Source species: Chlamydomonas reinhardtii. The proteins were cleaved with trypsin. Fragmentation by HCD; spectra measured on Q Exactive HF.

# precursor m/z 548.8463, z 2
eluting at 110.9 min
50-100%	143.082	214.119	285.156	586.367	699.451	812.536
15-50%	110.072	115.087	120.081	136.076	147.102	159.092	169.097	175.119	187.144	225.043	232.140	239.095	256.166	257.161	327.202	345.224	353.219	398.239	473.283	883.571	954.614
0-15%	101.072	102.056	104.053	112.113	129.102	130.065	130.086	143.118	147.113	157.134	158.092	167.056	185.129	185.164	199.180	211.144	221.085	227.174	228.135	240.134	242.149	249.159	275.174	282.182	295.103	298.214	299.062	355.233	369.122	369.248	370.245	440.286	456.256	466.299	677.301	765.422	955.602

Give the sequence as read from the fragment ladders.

A neutral mass of 1095.678 Da follows from the precursor at m/z 548.8463 with charge 2+.

The y-ion series, read from the C-terminus, with a start of 19.018 (water plus a proton):
y1 175.119: +156.101 = R
y2 232.140: +57.021 = G
y3 345.224: +113.084 = L/I
y4 473.283: +128.059 = Q
y5 586.367: +113.084 = L/I
y6 699.451: +113.084 = L/I
y7 812.536: +113.085 = L/I
y8 883.571: +71.035 = A
y9 954.614: +71.043 = A
From the last y ion to the whole peptide (MH+): 142.07 = possibly A + A

b-ion ladder, read starting at the N-terminus, from a single proton (1.007):
b2 143.082: +142.075 = possibly A + A
b3 214.119: +71.037 = A
b4 285.156: +71.037 = A
b5 398.239: +113.083 = L/I

Combined: <142.075>AALLLQLGR. These steps give only the mass of each gap. L is written for L/I.

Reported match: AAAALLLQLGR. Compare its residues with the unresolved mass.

142.075: AA, 142.074 by calculation
The peptide's calculated mass is 1095.676 Da.

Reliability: confident, 99%
Fragment annotation: 175.119 is y1 +R, 232.140 is y2 +G, 345.224 is y3 +L, 473.283 is y4 +Q, 586.367 is y5 +L, 699.451 is y6 +L, 812.536 is y7 +L, 883.571 is y8 +A, 954.614 is y9 +A, 143.082 is b2 +AA, 214.119 is b3 +A, 285.156 is b4 +A, 398.239 is b5 +L, 158.092 is y1-NH3, 456.256 is y4-NH3, 115.087 is a2, 257.161 is a4, 370.245 is a5, 157.134 is internal-AL-CO, 185.129 is internal-AL, 199.180 is internal-LL-CO, 227.174 is internal-LL, 242.149 is internal-LQ, 256.166 is internal-AAL, 298.214 is internal-ALL, 327.202 is internal-AAAL, 355.233 is internal-LLQ, 369.248 is internal-AALL, 101.072 is imm(Q)